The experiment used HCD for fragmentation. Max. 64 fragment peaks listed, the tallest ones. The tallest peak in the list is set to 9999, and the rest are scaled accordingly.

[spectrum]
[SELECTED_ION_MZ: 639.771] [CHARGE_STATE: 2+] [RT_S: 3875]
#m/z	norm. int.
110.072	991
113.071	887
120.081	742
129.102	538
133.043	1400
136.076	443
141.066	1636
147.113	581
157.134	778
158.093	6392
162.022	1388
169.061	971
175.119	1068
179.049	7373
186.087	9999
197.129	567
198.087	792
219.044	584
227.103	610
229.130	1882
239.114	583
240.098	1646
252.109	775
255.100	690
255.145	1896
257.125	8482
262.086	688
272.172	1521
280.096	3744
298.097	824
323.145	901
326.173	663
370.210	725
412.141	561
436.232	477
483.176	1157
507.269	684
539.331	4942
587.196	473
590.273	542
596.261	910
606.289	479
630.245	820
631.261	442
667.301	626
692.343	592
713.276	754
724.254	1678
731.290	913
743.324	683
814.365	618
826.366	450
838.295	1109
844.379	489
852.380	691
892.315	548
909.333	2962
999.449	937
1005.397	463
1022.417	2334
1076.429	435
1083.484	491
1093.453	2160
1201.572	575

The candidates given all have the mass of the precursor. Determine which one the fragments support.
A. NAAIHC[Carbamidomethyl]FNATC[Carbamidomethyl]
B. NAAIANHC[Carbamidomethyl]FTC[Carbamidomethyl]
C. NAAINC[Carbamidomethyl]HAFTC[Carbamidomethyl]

It is B, NAAIANHC[Carbamidomethyl]FTC[Carbamidomethyl]. Totals of matched b and y ions: 12 for A, 14 for B and 10 for C.

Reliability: 0.99
Explained peaks: immonium H = 110.072, immonium F = 120.081, immonium C(cam) = 133.043, a2 = 158.093, b2-NH3 = 169.061, y1 = 179.049, b2 = 186.087, a3 = 229.130, b3-H2O = 239.114, b3-NH3 = 240.098, internal NH = 252.109, b3 = 257.125, y2-H2O = 262.086, y2 = 280.096, internal HC[Carbamidomethyl] = 298.097, internal ANH = 323.145, b4 = 370.210, internal NHC[Carbamidomethyl] = 412.141, internal IANH = 436.232, internal ANHC[Carbamidomethyl] = 483.176, y4 = 587.196, prec-NH3²⁺ = 631.261, b7 = 692.343, y5 = 724.254, y6 = 838.295, b8 = 852.380, y7-NH3 = 892.315, y7 = 909.333, b9 = 999.449, y8-NH3 = 1005.397, y8 = 1022.417, y9-NH3 = 1076.429, y9 = 1093.453